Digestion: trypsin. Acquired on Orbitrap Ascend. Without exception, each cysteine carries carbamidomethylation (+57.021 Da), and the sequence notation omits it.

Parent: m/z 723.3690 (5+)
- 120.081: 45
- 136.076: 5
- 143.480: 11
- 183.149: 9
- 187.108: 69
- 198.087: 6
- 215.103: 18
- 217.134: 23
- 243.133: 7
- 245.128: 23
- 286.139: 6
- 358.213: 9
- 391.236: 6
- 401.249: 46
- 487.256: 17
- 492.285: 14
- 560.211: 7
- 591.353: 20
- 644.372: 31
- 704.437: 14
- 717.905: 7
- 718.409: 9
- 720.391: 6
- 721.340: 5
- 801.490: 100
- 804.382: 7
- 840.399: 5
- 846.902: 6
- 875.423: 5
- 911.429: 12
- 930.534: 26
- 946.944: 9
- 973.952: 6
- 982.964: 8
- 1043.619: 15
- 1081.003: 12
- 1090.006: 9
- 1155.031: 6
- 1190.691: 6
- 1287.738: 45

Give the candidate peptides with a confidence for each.
DVANCLFTALSHSYLEAANTFPFIEPLVTLMK [0.99]

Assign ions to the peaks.
801.490 -> y7; 187.108 -> a2; 401.249 -> y7 2+; 120.081 -> imm. F; 1287.738 -> y11; 644.372 -> y11 2+; 930.534 -> y8; 245.128 -> int(FP); 217.134 -> int(FP-CO); 591.353 -> y5; 215.103 -> b2; 487.256 -> int(PFIE); 1043.619 -> y9; 492.285 -> y4; 704.437 -> y6; 1081.003 -> b20-H2O 2+; 911.429 -> b16 2+; 946.944 -> b17 2+; 718.409 -> y12 2+ iso1; 358.213 -> int(PFI); 1090.006 -> b20 2+; 560.211 -> b5; 243.133 -> int(LE); 717.905 -> y12 2+; 846.902 -> b15 2+; 1155.031 -> b21-NH3 2+; 1190.691 -> y10; 973.952 -> b18-NH3 2+; 391.236 -> y3; 286.139 -> b3; 136.076 -> imm. Y

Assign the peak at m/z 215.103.
m/z 215.103 is due to b2, that is, the first 2 residues (DV), charge 1+.

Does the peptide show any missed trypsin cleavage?
Count: 0.